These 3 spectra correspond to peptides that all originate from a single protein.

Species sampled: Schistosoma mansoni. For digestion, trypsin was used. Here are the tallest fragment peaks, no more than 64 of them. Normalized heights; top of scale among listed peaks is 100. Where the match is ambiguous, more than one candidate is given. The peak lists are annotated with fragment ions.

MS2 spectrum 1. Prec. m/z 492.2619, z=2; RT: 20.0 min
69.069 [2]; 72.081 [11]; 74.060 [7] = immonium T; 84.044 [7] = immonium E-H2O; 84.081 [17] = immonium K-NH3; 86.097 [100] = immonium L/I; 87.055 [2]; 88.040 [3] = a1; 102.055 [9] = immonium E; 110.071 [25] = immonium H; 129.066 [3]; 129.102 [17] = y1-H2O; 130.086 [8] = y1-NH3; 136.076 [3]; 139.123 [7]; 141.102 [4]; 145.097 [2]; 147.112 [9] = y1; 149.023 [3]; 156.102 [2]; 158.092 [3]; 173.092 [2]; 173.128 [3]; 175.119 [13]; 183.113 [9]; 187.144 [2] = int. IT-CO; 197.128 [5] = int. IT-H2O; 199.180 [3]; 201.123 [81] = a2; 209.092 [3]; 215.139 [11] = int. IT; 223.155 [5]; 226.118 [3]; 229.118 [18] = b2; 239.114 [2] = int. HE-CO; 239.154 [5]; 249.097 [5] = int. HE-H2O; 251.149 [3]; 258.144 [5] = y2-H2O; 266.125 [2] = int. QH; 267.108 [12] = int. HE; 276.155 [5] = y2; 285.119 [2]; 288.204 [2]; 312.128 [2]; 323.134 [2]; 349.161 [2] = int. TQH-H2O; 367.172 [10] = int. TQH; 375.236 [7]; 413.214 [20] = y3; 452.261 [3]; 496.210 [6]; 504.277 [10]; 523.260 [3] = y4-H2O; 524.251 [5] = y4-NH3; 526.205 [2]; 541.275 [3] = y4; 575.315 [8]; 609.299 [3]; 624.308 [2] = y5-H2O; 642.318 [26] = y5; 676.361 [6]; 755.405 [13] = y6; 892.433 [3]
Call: DLITQHEK [0.99]
Probably mixed in: LNNKDSETAESIR (3+, m/z 492.91): y1 175.119, y2 288.204, y3 375.236, y4 504.277, y5 575.315, y6 676.361, y8 892.433

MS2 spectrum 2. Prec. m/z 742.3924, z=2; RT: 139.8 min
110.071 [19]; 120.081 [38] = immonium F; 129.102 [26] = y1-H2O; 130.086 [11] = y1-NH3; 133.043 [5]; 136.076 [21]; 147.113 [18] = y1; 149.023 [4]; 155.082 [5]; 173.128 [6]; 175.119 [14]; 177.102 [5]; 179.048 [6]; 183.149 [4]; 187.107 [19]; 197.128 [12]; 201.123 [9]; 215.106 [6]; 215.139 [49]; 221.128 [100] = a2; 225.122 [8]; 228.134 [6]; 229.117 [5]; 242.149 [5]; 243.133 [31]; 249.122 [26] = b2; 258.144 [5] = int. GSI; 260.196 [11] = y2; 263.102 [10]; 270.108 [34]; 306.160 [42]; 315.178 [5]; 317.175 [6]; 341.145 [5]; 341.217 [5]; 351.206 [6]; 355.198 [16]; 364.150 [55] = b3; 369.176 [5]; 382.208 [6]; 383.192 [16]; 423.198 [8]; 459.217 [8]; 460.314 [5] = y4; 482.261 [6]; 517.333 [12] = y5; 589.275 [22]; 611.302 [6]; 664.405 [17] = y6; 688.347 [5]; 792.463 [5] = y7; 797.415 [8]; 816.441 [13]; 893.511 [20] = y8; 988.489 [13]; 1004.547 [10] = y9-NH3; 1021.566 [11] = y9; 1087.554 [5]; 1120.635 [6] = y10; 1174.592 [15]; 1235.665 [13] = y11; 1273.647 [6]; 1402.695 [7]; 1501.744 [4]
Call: TFDVQTQFGSILK [0.99]

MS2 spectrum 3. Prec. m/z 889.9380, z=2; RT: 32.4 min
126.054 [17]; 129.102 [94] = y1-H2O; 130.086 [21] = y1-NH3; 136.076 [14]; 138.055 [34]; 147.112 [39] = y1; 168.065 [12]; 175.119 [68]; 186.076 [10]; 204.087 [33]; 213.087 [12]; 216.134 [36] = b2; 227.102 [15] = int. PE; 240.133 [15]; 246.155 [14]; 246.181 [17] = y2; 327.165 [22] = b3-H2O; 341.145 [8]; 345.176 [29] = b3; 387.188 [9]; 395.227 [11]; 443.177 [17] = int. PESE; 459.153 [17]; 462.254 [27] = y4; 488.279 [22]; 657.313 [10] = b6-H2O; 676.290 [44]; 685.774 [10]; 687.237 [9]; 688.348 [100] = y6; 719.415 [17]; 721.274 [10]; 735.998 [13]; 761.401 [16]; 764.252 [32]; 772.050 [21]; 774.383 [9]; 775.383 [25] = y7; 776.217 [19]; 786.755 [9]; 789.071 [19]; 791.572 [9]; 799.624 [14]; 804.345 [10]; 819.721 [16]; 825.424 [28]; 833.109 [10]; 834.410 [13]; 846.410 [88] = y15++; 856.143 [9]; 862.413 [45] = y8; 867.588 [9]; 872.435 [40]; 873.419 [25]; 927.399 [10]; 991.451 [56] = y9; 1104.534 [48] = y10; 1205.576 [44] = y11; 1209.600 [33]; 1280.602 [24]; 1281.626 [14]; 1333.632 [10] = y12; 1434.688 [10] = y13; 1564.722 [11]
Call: SKETQTIESSPESEVK [0.99]

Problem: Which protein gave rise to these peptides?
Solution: SH3_10 domain-containing protein (A0A5K4F489).